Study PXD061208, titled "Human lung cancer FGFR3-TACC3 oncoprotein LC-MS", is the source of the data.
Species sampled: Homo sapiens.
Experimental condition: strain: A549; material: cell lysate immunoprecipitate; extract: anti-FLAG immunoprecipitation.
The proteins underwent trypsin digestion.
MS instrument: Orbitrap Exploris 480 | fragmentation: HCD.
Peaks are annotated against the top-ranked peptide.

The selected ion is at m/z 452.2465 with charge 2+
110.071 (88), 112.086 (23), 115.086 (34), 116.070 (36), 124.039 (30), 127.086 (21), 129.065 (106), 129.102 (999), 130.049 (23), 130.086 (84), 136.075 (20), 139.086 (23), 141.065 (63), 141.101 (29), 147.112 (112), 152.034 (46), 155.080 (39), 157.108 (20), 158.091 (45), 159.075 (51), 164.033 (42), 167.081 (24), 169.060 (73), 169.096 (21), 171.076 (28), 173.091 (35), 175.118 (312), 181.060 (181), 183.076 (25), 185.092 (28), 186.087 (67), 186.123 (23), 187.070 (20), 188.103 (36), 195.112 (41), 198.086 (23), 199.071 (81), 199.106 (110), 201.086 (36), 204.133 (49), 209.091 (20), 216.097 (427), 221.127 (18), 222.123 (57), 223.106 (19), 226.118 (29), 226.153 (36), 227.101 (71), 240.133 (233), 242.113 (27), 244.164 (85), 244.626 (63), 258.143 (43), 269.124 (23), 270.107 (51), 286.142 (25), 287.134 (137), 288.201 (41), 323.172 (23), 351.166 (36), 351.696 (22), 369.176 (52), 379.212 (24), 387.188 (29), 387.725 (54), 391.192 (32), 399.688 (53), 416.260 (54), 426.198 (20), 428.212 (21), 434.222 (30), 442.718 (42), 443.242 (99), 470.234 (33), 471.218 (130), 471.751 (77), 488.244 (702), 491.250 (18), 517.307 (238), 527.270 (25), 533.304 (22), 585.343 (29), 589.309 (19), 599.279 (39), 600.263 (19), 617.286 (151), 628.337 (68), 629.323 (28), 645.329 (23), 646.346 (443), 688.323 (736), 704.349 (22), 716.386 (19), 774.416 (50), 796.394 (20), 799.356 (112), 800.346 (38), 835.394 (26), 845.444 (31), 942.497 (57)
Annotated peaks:
112.086 imm(R-NH3)
157.108 y_1-H2O
158.091 y_1-NH3
175.118 y_1
240.133 b_2-H2O
258.143 b_2
288.201 y_2
369.176 b_3-H2O
379.212 y_6-NH3++
387.188 b_3
387.725 y_6++
416.260 y_3
443.242 prec-H2O++
517.307 y_4
628.337 y_5-H2O
629.323 y_5-NH3
646.346 y_5
Likeliest peptide: EKETQLR
Confidence: 0.99
Alternative assignments: none found
Molecular formula: C37H66N12O14
Precursor error: -4.1 ppm
Cleavages seen: 6 of 6
Species: Homo sapiens
Observed mass: 902.478 Da
Residues the ladder does not order: none